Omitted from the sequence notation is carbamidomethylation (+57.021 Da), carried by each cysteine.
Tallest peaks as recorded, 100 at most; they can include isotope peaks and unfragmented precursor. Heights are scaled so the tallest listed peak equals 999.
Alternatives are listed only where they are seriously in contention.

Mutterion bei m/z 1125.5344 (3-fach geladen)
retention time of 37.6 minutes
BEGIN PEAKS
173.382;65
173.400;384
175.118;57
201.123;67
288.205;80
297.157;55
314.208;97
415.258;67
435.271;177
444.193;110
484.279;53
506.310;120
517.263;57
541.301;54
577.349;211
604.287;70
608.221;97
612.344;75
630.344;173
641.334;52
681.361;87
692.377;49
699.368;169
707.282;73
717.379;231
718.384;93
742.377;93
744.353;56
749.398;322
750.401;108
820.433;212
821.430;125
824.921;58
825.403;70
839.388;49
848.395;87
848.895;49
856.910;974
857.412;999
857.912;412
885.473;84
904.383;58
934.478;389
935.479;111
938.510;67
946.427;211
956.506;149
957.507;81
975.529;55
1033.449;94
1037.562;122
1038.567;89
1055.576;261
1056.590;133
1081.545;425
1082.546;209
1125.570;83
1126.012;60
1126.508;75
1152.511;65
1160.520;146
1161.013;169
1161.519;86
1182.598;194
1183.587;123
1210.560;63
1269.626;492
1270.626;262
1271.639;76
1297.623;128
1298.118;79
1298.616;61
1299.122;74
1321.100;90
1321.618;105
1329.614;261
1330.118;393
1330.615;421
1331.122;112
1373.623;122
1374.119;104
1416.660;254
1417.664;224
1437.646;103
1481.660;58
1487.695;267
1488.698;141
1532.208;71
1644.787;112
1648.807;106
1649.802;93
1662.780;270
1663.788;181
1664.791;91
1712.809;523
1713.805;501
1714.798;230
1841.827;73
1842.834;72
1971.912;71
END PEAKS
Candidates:
* SLITSGASPAAVTTM[Oxidation]EEPQAM[Oxidation]STFNAGDAAFLR, probability 0.99
PTMs: oxidation on M15 and oxidation on M21
Chemical formula: C143H228N38O52S2
Precursor error: +0.2 ppm
Share of listed intensity explained: 83%
Backbone bonds with an ion: 24 of 32
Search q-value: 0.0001
Protein: Putative ABC transporter-binding protein (FEAC_27220, A0A0D8FQH5)
Taxon: Ferrimicrobium acidiphilum
Neutral mass: 3373.581 Da
Order taken from the database: S1-L2, S5-A7, P9-A10, T13-E16, P18-Q19
Fragment annotation:
y1	175.12
y2	288.21
y3	435.27
y4	506.31
y5	577.35
y6	692.38
y7	749.40
y8	820.43
y9	934.48
y10	1081.55
y11	1182.60
y12	1269.63
y13	1416.66
y14	1487.70
y14++	744.35
y16	1712.81
y16++	856.91
y17	1841.83
y21++	1160.52
y25++	1329.61
b2	201.12
b3	314.21
b4	415.26
b7	630.34
b8	717.38
b10	885.47
b11	956.51
b12	1055.58
b17	1662.78
y16-CH4SO	1648.81
y16-NH3++	848.40
y25-CH4SO++	1297.62
y25-NH3++	1321.10
b5-H2O	484.28
b6-H2O	541.30
b7-H2O	612.34
b8-H2O	699.37
b11-H2O	938.51
b12-H2O	1037.56
b17-H2O	1644.79
PQA internal	297.16
PQAM[Oxidation] internal	444.19
b8 isotope	718.38
y7 isotope	750.40
y8 isotope	821.43
y16-NH3++ isotope	848.90
y16++ isotope	857.41
y16++ 2nd isotope	857.91
y9 isotope	935.48
b11 isotope	957.51
b12-H2O isotope	1038.57
y10 isotope	1082.55
y21++ isotope	1161.01
y21++ 2nd isotope	1161.52
y12 isotope	1270.63
y12 2nd isotope	1271.64
y25-CH4SO++ isotope	1298.12
y25-CH4SO++ 2nd isotope	1298.62
y25-CH4SO++ 3rd isotope	1299.12
y25++ isotope	1330.12
y25++ 2nd isotope	1330.62
y25++ 3rd isotope	1331.12
y13 isotope	1417.66
y14 isotope	1488.70
y16-CH4SO isotope	1649.80
b17 isotope	1663.79
b17 2nd isotope	1664.79
y16 isotope	1713.81
y16 2nd isotope	1714.80
y17 isotope	1842.83

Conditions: Source organism: Ferrimicrobium acidiphilum DSM 19497. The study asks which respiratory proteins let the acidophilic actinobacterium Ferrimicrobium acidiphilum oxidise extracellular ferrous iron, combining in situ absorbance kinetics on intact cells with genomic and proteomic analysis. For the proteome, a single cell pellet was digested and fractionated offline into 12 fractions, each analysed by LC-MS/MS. The sample: run type: fraction series; strain: DSM 19497; material: cells; fraction: basic reverse phase fraction 10. The enzyme used for digestion was trypsin. Mass spectrometer: Orbitrap Fusion. Fragmentation method: HCD.